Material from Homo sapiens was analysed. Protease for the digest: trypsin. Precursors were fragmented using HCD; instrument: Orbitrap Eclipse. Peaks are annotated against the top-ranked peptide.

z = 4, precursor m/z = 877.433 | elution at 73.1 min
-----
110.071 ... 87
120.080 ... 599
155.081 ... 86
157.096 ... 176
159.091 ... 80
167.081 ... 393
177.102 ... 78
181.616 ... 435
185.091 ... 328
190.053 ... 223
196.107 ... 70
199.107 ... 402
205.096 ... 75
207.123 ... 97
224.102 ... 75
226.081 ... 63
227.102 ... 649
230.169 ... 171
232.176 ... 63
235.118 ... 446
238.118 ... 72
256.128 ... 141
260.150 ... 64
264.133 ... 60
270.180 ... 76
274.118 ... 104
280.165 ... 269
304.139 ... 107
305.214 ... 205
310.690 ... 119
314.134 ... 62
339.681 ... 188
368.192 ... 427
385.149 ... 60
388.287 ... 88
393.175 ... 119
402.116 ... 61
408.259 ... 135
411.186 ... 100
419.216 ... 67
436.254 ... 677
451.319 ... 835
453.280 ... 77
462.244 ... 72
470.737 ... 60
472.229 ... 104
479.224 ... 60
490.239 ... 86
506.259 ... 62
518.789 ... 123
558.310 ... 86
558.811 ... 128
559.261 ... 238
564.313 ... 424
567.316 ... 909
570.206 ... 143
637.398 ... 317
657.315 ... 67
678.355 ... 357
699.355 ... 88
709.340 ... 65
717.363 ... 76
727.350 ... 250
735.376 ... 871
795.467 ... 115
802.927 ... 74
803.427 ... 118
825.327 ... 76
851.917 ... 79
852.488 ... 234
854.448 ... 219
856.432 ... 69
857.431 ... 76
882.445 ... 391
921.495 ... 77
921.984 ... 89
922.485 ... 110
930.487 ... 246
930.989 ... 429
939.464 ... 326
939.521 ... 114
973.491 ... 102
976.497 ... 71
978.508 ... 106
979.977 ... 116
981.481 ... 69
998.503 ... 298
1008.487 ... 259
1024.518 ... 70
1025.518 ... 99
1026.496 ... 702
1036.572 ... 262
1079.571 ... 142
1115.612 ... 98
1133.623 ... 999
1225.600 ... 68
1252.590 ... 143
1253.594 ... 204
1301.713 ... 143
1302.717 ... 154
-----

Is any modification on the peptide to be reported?
Yes. Reportable: a TMTpro tag on the N-terminus, phosphorylation on S18 and a TMTpro tag on K28.

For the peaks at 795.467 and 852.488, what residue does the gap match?
The residue mass of glycine (G) is 57.021, which matches the gap of 57.021.

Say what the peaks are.
451.32: y1 +K[TMTpro] | 637.40: y2 +W | 795.47: y4 +GT | 852.49: y5 +G | 939.52: y6 +S | 1036.57: y7 +P | 518.79: y7^2+ | 1133.62: y8 +P | 567.32: y8^2+ | 1301.71: y10 +PA | 851.92: y13^2+ +PHS[Phospho] | 436.25: b1 +[TMTpro]-M | 564.31: b2 +Q | 678.36: b3 +N | 735.38: b4 +G | 882.45: b5 +F | 939.46: b6 +G | 1026.50: b7 +S | 1252.59: b9 +PE | 310.69: y2-NH3^2+ | 922.49: y6-NH3 | 1115.61: y8-H2O | 558.31: y8-H2O^2+ | 802.93: y13-H3PO4^2+ | 930.49: y16-H3PO4^2+ | 717.36: b4-H2O | 1008.49: b7-H2O | 408.26: a1 | 854.45: a5 | 998.50: a7 | 155.08: internal PG | 157.10: internal SP-CO | 167.08: internal SP-H2O | 177.10: internal GF-CO | 185.09: internal SP | 199.11: internal TP | 205.10: internal GF | 207.12: internal PH-CO | 227.10: internal PE | 235.12: internal PH | 238.12: internal PGT-H2O | 256.13: internal PGT | 314.13: internal SPE | 402.12: internal PHS[Phospho] | 411.19: internal SPEP | 490.24: internal PGTPH | 570.21: internal PHS[Phospho]PA | 110.07: imm(H) | 120.08: imm(F) | 159.09: imm(W) | 305.21: intact tag | 803.43: y13-H3PO4^2+ 13C | 930.99: y16-H3PO4^2+ 13C | 1253.59: b9 13C | 1302.72: y10 13C

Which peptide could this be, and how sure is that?
[TMTpro]-MQNGFGSPEPSLPGTPHS[Phospho]PAPPSGGTWK[TMTpro] (90%); [TMTpro]-MQNGFGSPEPSLPGT[Phospho]PHSPAPPSGGTWK[TMTpro] (5%)

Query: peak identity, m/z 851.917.
m/z 851.917 corresponds to y13^2+, i.e. the last 13 residues (PHSPAPPSGGTWK), charge 2+.

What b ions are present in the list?
b1, b2, b3, b4, b5, b6, b7 and b9.

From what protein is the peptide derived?
Zinc finger protein 687 (ZNF687, Q8N1G0), residues 123 to 150.

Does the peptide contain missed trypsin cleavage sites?
None were missed.